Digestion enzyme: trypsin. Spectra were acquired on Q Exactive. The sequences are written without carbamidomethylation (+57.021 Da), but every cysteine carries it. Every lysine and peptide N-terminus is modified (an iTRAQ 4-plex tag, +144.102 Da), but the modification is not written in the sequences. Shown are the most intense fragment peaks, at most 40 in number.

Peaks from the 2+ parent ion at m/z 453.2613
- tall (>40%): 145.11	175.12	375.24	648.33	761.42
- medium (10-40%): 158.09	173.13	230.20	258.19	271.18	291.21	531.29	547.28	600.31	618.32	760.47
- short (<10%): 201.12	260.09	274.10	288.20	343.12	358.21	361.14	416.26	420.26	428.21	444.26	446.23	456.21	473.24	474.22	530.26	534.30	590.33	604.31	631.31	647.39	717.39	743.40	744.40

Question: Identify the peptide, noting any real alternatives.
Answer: LTGDSLR (confidence 99%)

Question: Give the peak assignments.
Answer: 145.11: whole tag | 158.09: y1-NH3+ | 173.13: SL-CO internal | 175.12: y1+ | 201.12: SL internal | 230.20: a1+ | 258.19: b1+ | 260.09: GDS internal | 271.18: y2-NH3+ | 274.10: TGD internal | 288.20: y2+ | 358.21: y3-NH3+ | 361.14: TGDS internal | 375.24: y3+ | 416.26: b3+ | 444.26: precursor-H2O++ | 473.24: y4-NH3+ | 530.26: y5-NH3+ | 531.29: b4+ | 547.28: y5+ | 590.33: a5+ | 600.31: b5-H2O+ | 618.32: b5+ | 631.31: y6-NH3+ | 648.33: y6+

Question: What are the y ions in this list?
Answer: y1, y2, y3, y5 and y6.

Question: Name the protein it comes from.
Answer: Tektin-5 (Tekt5, G5E8A8), residues 116 to 122.

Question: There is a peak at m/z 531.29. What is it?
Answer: The ion observed at m/z 531.29 is b4+. It represents the first 4 residues (LTGD), charge 1+.